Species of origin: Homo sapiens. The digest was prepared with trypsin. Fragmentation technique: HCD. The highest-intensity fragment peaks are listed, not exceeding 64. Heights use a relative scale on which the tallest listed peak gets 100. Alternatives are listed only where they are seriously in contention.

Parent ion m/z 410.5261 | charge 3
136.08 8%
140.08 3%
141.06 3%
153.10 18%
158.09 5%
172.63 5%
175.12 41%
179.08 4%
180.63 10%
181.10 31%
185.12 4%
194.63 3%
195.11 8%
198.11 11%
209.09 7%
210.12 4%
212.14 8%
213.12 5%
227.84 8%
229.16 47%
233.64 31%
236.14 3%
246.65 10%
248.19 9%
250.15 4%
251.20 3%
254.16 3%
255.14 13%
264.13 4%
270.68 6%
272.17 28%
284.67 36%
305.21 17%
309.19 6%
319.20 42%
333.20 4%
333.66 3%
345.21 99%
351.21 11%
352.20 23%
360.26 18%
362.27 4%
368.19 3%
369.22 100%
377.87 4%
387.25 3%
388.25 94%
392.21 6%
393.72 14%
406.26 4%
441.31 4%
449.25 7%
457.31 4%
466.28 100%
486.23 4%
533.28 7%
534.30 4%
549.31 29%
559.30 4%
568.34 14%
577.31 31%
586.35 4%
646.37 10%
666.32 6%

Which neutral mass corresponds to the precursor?
1228.556 Da, found by subtracting 1.00728 from the m/z and multiplying the difference by 3.

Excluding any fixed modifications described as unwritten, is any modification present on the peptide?
Yes. Modification list: a TMTpro tag on the N-terminus, phosphorylation on T1 and phosphorylation on T3.

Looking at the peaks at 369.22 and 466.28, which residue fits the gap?
Gap of 97.06 observed, consistent with residue mass 97.05 for proline (P).

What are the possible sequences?
* [TMTpro]-T[Phospho]PT[Phospho]PPPR	confident

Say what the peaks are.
{"158.09": "y1-NH3", "175.12": "y1", "185.12": "y3²⁺", "233.64": "y4²⁺", "254.16": "y2-H2O", "255.14": "y2-NH3", "272.17": "y2", "305.21": "intact tag", "351.21": "y3-H2O", "352.20": "y3-NH3", "369.22": "y3", "377.87": "p-H3PO4³⁺", "449.25": "y4-NH3", "466.28": "y4", "486.23": "b1", "549.31": "y5-H3PO4", "646.37": "y6-H3PO4", "666.32": "b3-H3PO4"}

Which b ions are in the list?
b1.

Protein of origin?
Serine/arginine repetitive matrix protein 1 (SRRM1, Q8IYB3), residues 572 to 578.

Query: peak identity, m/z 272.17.
The m/z 272.17 peak is y2, meaning the last 2 residues (PR), charge 1+.